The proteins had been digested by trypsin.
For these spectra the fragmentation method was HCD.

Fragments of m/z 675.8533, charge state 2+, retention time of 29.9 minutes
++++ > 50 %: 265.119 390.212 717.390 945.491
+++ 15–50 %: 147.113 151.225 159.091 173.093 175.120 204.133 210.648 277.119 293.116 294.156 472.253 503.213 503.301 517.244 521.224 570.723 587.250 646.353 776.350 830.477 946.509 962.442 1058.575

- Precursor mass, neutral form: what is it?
  The value is 1349.692 Da, the product of (m/z − 1.00728) and 2.

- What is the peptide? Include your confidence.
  {"EYIDIALEQTR": "99%"}

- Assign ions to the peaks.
  y6 (717.390); y8 (945.491); a2 (265.119); b4-H2O (503.213); y9 (1058.575); y7 (830.477); y5 (646.353); b2 (293.116); b4 (521.224); y1 (175.120)

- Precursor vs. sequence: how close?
  A theoretical m/z of 675.8486 puts the error at +6.9 ppm.

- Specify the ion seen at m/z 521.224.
  The identity of the m/z 521.224 peak is b4: the first 4 residues (EYID), charge 1+.